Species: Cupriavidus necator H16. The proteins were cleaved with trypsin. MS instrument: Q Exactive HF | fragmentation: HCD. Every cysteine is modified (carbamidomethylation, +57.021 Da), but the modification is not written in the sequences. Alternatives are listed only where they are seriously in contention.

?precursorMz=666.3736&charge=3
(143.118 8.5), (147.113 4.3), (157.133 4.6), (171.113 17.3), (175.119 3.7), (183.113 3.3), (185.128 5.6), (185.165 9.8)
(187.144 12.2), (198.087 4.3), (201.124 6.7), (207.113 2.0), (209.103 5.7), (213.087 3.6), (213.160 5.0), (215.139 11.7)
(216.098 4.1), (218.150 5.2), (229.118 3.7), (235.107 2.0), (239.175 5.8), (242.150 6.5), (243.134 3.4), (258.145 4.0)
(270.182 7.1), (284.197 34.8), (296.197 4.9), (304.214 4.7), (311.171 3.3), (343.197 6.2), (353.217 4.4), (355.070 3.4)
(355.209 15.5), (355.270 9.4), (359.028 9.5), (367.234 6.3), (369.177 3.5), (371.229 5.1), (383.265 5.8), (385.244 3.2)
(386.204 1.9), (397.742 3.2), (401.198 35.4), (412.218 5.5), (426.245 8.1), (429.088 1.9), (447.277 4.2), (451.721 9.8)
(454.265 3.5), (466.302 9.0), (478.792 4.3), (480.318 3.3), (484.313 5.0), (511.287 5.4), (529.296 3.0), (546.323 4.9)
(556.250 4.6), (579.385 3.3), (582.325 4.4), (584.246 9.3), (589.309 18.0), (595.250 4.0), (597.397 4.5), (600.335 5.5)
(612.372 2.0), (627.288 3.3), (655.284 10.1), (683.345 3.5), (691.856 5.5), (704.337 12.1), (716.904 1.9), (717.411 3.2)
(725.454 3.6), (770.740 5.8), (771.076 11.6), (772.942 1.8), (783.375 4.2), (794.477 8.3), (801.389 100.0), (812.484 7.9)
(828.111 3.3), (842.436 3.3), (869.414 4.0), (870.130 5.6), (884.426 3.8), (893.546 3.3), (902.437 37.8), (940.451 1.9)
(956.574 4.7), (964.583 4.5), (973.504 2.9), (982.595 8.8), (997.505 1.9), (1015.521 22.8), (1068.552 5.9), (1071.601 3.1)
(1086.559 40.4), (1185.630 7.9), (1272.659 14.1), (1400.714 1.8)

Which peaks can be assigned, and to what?
801.39 [y7] | 1086.56 [y10] | 902.44 [y8] | 401.20 [y7^2] | 284.20 [b3] | 1015.52 [y9] | 589.31 [y5] | 171.11 [b2] | 355.21 [y3] | 1272.66 [y12] | 187.14 [internal TL-CO] | 704.34 [y6] | 215.14 [internal TL] | 655.28 [internal PDYAHA] | 185.17 [internal LV-CO] | 451.72 [y8^2] | 355.27 [a4] | 584.25 [internal PDYAH] | 466.30 [b5-H2O] | 982.60 [b10] | 143.12 [a2] | 794.48 [b8-H2O] | 426.25 [y4] | 1185.63 [y11] | 812.48 [b8] | 270.18 [internal GLV] | 201.12 [y2-NH3] | 242.15 [internal LQ] | 343.20 [internal TLQ] | 1068.55 [y10-H2O] | 383.27 [b4] | 209.10 [internal AH] | 185.13 [internal AL] | 691.86 [y13-H2O^2] | 218.15 [y2] | 371.23 [internal GLVT] | 484.31 [b5] | 213.16 [internal LV] | 157.13 [internal AL-CO] | 964.58 [b10-H2O] | 597.40 [b6] | 198.09 [internal QS-H2O] | 147.11 [y1] | 783.38 [y7-H2O] | 216.10 [internal QS] | 258.15 [internal SVA] | 884.43 [y8-H2O] | 725.45 [b7] | 213.09 [internal PD] | 893.55 [b9-H2O] | 579.39 [b6-H2O] | 385.24 [internal VALT] | 207.11 [internal YA-CO] | 235.11 [internal YA] | 997.51 [y9-H2O] | 386.20 [internal QSVA] | 1400.71 [y13]

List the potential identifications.
1. LGLVTLQSVALTPDYAHAK: secure

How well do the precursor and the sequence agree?
The calculated value is m/z 666.3737, and the resulting error is -0.2 ppm.